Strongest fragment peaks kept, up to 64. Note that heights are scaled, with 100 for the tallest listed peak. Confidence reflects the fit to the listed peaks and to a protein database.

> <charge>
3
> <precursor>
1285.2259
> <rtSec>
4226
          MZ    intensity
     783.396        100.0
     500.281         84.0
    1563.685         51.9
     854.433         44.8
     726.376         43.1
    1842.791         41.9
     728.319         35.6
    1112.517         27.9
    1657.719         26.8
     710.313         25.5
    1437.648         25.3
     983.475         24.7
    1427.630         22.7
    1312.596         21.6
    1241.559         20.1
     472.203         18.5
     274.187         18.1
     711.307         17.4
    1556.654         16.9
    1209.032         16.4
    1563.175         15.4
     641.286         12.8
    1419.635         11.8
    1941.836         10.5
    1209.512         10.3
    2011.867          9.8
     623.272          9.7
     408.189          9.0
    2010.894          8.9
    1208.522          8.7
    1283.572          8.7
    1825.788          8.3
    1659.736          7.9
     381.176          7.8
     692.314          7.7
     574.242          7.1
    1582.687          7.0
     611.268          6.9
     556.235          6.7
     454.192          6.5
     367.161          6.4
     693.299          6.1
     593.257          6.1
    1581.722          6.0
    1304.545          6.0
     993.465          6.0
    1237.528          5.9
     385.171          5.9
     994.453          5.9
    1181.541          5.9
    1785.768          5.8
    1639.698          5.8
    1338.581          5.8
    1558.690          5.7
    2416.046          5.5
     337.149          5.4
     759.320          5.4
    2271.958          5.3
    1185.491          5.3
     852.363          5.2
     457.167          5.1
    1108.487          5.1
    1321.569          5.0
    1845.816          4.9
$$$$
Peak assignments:
ion	m/z
y2	274.187
y4	500.281
y6	726.376
y7	783.396
y8	854.433
y9	983.475
y10	1112.517
y11	1241.559
y12	1312.596
y13	1427.630
y14	1556.654
y15	1657.719
y16	1785.768
y17	1842.791
y22	2271.958
y24	2416.046
y24++	1208.522
y31++	1563.175
b6	641.286
b7	728.319
b10	993.465
b11	1108.487
b12	1237.528
b13	1338.581
b14	1437.648
b21	2010.894
y15-H2O	1639.698
b3-NH3	337.149
b4-NH3	408.189
b6-H2O	623.272
b7-H2O	710.313
b14-H2O	1419.635
b16-H2O	1563.685
int. PPAD	381.176
int. PASE	385.171
int. PASES	472.203
int. PPADET	611.268
y24++ 13C	1209.032
Putative peptide: QQPASESPPADETVGSGGSEVGQTEDAEEEAGPEPEVR selected as M+1
Estimated probability: 90%
Mods: none
Molecular formula: C156H242N44O70
Monoisotopic mass: 3851.6729 Da
Bonds covered: 22 of 37
Protein match: Eukaryotic translation initiation factor 3 subunit B (Eif3b, A0A3L7HQ14)
Residues: 22-59
Organism: Cricetulus griseus
Stretches of unproven order: Q1-E6, P8-A10, G15-S16, G17-V21, P33-E34, P35-E36, V37-R38

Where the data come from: Sample from Cricetulus griseus. The study asks how lowering culture temperature changes the proteome of a monoclonal antibody-producing CHO-K1 cell line. Shake-flask cultures were grown at 37 °C, and after 48 h some flasks were shifted to 31 °C while the others stayed at 37 °C. Cells were sampled for label-free LC-MS/MS proteomics. Digest: trypsin. Instrument: Orbitrap Eclipse (fragmentation by HCD).